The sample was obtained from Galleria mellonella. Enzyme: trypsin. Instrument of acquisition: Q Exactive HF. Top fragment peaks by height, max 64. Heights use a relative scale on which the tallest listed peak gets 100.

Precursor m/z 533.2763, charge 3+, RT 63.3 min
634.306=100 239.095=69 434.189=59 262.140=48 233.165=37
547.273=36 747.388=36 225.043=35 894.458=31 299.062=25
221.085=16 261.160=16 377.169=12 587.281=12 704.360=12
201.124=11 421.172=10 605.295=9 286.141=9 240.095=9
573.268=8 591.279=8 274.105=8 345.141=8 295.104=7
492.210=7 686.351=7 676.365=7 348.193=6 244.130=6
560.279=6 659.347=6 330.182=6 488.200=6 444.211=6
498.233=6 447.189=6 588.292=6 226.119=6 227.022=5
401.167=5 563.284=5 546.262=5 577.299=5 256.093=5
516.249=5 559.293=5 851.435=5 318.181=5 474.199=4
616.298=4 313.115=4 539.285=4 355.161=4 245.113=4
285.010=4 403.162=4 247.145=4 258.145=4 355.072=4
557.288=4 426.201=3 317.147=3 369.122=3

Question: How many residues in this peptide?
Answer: 15 amino acid residues.

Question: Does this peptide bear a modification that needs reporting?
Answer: No, none.

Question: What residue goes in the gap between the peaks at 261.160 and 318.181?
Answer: The gap comes to 57.021. The residue that fits is glycine (G), residue mass 57.021.

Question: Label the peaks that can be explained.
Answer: 262.140 -> y2 +DK | 377.169 -> y3 +D | 434.189 -> y4 +G | 547.273 -> y5 +L | 634.306 -> y6 +S | 747.388 -> y7 +L | 894.458 -> y8 +F | 261.160 -> b2 +LF | 318.181 -> b3 +G | 605.295 -> b6 +TDA | 704.360 -> b7 +V | 851.435 -> b8 +F | 244.130 -> y2-H2O | 245.113 -> y2-NH3 | 616.298 -> y6-H2O | 516.249 -> b5-H2O | 587.281 -> b6-H2O | 686.351 -> b7-H2O | 233.165 -> a2 | 577.299 -> a6 | 676.365 -> a7 | 201.124 -> internal-LS | 247.145 -> internal-VF | 256.093 -> internal-GTD-H2O | 258.145 -> internal-SLG | 274.105 -> internal-GTD | 286.141 -> internal-DAV | 330.182 -> internal-FLS-H2O | 345.141 -> internal-GTDA | 348.193 -> internal-FLS | 401.167 -> internal-LGDD | 421.172 -> internal-FGTD

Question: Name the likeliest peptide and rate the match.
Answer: LFGTDAVFLSLGDDK
Conf.: high

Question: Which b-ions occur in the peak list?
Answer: b2, b3, b6, b7 and b8.

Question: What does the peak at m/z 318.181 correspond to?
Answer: Peak at m/z 318.181, assigned b3: the first 3 residues (LFG), charge 1+.